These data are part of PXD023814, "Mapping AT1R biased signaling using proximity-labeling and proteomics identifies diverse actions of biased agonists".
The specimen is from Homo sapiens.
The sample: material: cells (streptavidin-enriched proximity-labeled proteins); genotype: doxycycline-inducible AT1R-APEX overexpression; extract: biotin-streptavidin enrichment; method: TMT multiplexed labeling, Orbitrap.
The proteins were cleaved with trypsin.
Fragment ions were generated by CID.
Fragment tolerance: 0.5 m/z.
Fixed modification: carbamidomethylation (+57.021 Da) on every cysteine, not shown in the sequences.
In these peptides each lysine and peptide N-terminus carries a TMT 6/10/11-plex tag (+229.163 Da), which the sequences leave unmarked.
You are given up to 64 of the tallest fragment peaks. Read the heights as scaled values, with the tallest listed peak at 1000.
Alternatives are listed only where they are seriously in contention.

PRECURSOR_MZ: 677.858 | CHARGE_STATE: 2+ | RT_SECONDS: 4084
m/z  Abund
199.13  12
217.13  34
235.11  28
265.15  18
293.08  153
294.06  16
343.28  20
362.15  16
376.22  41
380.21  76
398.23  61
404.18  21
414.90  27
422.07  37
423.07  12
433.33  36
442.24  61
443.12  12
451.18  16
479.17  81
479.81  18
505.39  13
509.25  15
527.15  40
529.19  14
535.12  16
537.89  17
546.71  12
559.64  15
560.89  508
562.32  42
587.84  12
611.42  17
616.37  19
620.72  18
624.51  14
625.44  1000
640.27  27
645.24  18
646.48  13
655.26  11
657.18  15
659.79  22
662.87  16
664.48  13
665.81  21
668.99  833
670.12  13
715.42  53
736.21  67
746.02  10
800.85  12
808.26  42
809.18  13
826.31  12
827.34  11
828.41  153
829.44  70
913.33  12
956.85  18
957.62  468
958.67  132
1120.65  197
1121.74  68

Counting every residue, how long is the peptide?
The peptide has 9 residues.

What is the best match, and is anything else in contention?
IVSWLEYES (prob. 99%)

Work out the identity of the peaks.
217.13 y2-H2O, 235.11 y2, 380.21 y3-H2O, 398.23 y3, 442.24 b2, 443.12 b2 iso1, 527.15 y4, 640.27 y5, 668.99 precursor-H2O^2, 715.42 b4, 808.26 y6-H2O, 809.18 y6-H2O iso1, 828.41 b5, 829.44 b5 iso1, 957.62 b6, 958.67 b6 iso1, 1120.65 b7, 1121.74 b7 iso1

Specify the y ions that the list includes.
y2, y3, y4 and y5.

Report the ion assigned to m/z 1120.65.
m/z 1120.65 is assigned as b7, that is, the first 7 residues (IVSWLEY), charge 1+.

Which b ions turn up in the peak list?
b2, b4, b5, b6 and b7.